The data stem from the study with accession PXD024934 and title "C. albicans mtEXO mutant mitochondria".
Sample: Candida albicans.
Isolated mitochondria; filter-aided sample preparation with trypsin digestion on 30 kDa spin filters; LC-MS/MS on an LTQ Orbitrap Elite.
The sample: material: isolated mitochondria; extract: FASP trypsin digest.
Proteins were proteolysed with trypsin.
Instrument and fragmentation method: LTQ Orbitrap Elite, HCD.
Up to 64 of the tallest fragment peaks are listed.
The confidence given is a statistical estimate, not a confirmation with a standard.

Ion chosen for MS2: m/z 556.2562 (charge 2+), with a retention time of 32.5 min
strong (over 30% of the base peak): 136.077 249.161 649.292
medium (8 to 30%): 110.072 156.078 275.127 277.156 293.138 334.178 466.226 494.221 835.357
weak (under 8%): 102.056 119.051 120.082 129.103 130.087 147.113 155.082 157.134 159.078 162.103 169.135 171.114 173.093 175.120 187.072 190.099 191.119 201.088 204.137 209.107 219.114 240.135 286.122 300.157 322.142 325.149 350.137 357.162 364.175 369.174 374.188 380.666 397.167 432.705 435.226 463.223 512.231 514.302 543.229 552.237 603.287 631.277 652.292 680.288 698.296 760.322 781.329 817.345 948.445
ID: YLGEPGMAHH - secure, 99%
Modified residues: none; Formula: C49H70N14O14S; Theoretical neutral mass: 1110.4917 Da; Mass error: +5.6 ppm; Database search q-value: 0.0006; Protein match: Cytochrome c oxidase subunit 4, mitochondrial (COX4, Q5ALV5); Position in protein: 148-157; Precursor neutral mass: 1110.498 Da; Residues whose order the peaks leave open: G6-M7
Interpreted peaks: [(136.077, "Y immonium"), (249.161, "a2"), (649.292, "y6"), (277.156, "b2"), (156.078, "y1"), (494.221, "PGMAH internal"), (835.357, "y8"), (110.072, "H immonium"), (275.127, "y2-H2O"), (334.178, "b3"), (293.138, "y2"), (325.149, "y6^2+"), (364.175, "y3"), (357.162, "PGMA internal"), (171.114, "LG internal"), (552.237, "y5"), (286.122, "PGM internal"), (300.157, "LGE internal"), (187.072, "GE internal"), (155.082, "PG internal"), (102.056, "E immonium"), (209.107, "AH internal"), (435.226, "a4"), (159.078, "GE-CO internal"), (948.445, "y9"), (817.345, "y8-H2O"), (397.167, "GMAH internal"), (760.322, "y7-H2O"), (380.666, "y7-H2O^2+"), (463.223, "b4")]